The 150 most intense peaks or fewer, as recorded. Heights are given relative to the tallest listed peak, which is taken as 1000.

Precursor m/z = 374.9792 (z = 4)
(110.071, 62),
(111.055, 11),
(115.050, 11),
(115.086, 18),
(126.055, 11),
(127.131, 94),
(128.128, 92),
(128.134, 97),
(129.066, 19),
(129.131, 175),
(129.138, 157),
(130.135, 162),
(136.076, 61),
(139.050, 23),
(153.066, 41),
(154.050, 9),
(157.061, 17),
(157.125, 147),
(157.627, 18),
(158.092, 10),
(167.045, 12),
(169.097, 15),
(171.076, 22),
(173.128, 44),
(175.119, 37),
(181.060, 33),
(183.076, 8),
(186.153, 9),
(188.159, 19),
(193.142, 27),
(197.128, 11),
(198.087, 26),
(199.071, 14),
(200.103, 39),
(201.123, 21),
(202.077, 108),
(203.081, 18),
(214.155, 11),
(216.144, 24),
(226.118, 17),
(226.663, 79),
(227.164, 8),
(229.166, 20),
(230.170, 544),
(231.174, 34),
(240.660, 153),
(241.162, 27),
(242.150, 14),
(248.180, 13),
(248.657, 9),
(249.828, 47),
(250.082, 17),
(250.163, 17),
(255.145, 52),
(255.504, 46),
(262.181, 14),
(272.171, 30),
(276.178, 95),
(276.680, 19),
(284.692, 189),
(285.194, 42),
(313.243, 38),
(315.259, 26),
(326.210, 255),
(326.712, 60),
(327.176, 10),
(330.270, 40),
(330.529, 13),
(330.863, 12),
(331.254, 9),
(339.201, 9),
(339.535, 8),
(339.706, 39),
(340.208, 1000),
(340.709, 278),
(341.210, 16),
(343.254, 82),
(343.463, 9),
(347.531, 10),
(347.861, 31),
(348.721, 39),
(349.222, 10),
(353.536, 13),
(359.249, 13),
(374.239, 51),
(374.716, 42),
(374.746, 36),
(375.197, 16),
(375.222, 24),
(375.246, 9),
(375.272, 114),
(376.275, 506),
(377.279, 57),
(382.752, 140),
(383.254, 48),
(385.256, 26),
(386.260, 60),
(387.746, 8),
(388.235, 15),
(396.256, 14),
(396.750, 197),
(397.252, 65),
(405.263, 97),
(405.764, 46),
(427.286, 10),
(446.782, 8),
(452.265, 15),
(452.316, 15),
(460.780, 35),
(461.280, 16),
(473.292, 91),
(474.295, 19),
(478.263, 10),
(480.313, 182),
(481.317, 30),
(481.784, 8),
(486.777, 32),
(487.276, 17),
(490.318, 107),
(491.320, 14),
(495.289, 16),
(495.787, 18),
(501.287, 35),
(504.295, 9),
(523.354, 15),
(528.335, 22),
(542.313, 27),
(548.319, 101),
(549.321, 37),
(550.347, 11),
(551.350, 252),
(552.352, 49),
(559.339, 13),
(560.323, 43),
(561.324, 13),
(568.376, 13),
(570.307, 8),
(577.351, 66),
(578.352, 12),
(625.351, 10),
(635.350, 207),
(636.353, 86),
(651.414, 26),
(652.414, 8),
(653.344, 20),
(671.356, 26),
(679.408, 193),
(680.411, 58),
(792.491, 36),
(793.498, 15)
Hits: {"(tmt)-IHAQIQSNK(tmt)": 0.99}
Modifications: a TMT 6/10/11-plex tag on the N-terminus and a TMT 6/10/11-plex tag on K9
Elemental formula: C60[13C]8H115N17[15N]2O18
Theoretical neutral mass: 1495.8877 Da
Precursor error: +0.0 ppm
Matched intensity: 55%
Bond coverage: 7 of 8
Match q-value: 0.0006
Precursor neutral mass: 1495.888 Da
Ion assignments:
110.071: H immonium
127.131: tag reporter
128.128: tag reporter
128.134: tag reporter
129.131: tag reporter
129.138: tag reporter
130.135: tag reporter
200.103: int(AQ)
214.155: int(QI-CO)
230.170: intact tag
231.174: intact tag iso1
240.660: b(2)^2
241.162: b(2)^2 iso1
242.150: int(QI)
276.178: b(3)^2
276.680: b(3)^2 iso1
315.259: a(1)
340.208: b(4)^2
340.709: b(4)^2 iso1
341.210: b(4)^2 iso2
343.254: b(1)
359.249: y(1)-NH3
387.746: b(5)-H2O^2
388.235: b(5)-NH3^2
396.750: b(5)^2
397.252: b(5)^2 iso1
452.265: b(6)-NH3^2
452.316: a(2)
460.780: b(6)^2
461.280: b(6)^2 iso1
473.292: y(2)-NH3
474.295: y(2)-NH3 iso1
480.313: b(2)
481.317: b(2) iso1
490.318: y(2)
491.320: y(2) iso1
495.289: b(7)-H2O^2
495.787: b(7)-NH3^2
504.295: b(7)^2
523.354: a(3)
551.350: b(3)
552.352: b(3) iso1
559.339: y(3)-H2O
560.323: y(3)-NH3
561.324: y(3)-NH3 iso1
577.351: y(3)
578.352: y(3) iso1
651.414: a(4)
652.414: a(4) iso1
679.408: b(4)
680.411: b(4) iso1
792.491: b(5)
793.498: b(5) iso1

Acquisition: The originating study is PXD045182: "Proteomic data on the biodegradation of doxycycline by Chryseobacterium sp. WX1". Sample: Chryseobacterium sp. P567. The sample: strain: WX1; material: cells; time: 24 h; medium: doxycycline degradation medium. Protein digestion was performed with trypsin. Fragment spectra were generated by HCD and measured on Orbitrap Exploris 480.